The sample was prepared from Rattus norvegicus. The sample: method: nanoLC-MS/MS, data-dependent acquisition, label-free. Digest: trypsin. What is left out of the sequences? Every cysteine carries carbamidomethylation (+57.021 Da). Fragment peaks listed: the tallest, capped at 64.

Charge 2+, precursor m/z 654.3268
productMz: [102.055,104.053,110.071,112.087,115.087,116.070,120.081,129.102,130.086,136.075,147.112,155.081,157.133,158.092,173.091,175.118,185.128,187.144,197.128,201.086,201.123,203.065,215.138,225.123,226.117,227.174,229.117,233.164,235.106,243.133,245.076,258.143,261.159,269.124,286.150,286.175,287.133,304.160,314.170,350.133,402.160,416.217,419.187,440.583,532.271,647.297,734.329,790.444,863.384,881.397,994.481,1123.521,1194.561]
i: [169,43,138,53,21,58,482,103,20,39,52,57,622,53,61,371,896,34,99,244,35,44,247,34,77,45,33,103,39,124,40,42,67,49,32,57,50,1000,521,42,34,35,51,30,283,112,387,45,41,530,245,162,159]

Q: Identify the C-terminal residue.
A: R (arginine).

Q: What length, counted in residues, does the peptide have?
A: 11 amino acid residues.

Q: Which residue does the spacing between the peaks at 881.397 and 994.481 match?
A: The gap comes to 113.084. The residue that fits is leucine or isoleucine (L/I), residue mass 113.084.

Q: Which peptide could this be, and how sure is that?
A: IAELFSDLDER
Est. probability: 99%
Close rivals: -

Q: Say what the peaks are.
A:
102.055,immonium E
112.087,immonium R-17
120.081,immonium F
157.133,a2
158.092,y1-17
173.091,AE-28 internal
175.118,y1
185.128,b2
201.086,AE internal
201.123,DL-28 internal
203.065,SD internal
215.138,EL-28 internal
225.123,EL-18 internal
229.117,DL internal
233.164,LF-28 internal
235.106,FS internal
243.133,EL internal
245.076,DE internal
261.159,LF internal
286.150,y2-18
286.175,a3
287.133,y2-17
304.160,y2
314.170,b3
350.133,FSD internal
402.160,y3-17
419.187,y3
532.271,y4
647.297,y5
734.329,y6
863.384,y7-18
881.397,y7
994.481,y8
1123.521,y9
1194.561,y10

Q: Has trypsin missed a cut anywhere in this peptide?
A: Zero missed sites.

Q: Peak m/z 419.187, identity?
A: The peak at m/z 419.187 is y3: the last 3 residues (DER), charge 1+.

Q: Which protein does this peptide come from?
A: Serine (or cysteine) proteinase inhibitor, clade A, member 3C (Serpina3c, A0A0G2JSK1), residues 188 to 198.

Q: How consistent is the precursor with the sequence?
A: The theoretical m/z is 654.3275, which gives an error of -1.1 ppm.